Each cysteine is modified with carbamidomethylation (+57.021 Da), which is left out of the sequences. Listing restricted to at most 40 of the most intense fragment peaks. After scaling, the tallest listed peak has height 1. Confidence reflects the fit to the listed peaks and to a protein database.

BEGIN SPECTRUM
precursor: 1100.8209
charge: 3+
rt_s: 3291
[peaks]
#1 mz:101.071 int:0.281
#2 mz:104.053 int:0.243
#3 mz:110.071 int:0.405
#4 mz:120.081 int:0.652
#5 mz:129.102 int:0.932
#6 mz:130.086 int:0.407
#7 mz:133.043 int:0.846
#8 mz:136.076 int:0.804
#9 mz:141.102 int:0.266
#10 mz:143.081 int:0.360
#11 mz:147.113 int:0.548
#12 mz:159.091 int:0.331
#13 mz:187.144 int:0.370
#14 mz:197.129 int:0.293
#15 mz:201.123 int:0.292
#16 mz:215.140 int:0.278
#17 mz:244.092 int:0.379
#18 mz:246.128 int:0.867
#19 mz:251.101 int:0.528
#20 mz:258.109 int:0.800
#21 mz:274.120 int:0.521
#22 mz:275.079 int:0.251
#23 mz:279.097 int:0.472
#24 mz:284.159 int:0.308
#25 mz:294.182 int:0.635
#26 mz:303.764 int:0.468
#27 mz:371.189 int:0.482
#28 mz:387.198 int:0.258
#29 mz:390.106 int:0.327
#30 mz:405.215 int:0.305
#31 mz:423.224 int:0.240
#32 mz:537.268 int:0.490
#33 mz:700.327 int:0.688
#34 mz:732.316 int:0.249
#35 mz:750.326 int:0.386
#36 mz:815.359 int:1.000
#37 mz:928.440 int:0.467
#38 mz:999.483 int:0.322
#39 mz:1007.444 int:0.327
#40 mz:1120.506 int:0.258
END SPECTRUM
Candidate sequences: {"AADYDTLQELSTICIMCNDSAIDYNEFK": "90%"}
Bond coverage: 13 of 27
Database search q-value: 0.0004
Protein match: Calcium-transporting ATPase sarcoplasmic/endoplasmic reticulum type (SERCA, P22700)
Position in protein: 404-431
Species: Drosophila melanogaster
Measured neutral mass: 3299.441 Da
Stretches of unproven order: Y4-L7, Q8-E9, S11-S20
Peak assignments: [(101.071, "imm(Q)"), (104.053, "imm(M)"), (120.081, "imm(F)"), (129.102, "y1-H2O+"), (130.086, "y1-NH3+"), (133.043, "imm(C(cam))"), (136.076, "imm(Y)"), (143.081, "b2+"), (147.113, "y1+"), (187.144, "internal TL-CO"), (197.129, "internal TL-H2O"), (201.123, "internal LS"), (215.140, "internal TL"), (244.092, "internal NE"), (246.128, "internal IC-CO"), (251.101, "internal DY-CO"), (258.109, "b3+"), (274.120, "internal IC"), (275.079, "internal CN"), (279.097, "internal DY"), (294.182, "y2+"), (390.106, "internal CND"), (405.215, "y3-H2O+"), (423.224, "y3+"), (537.268, "y4+"), (700.327, "y5+"), (732.316, "b7-H2O+"), (750.326, "b7+"), (815.359, "y6+"), (928.440, "y7+"), (999.483, "y8+"), (1007.444, "b9+"), (1120.506, "b10+")]

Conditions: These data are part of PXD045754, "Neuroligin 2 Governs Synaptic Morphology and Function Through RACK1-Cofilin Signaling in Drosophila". Species sampled: Drosophila melanogaster. Sample details: extract: affinity pull-down. Enzymatic digestion was performed using trypsin. Fragment spectra were generated by HCD and measured on Q Exactive.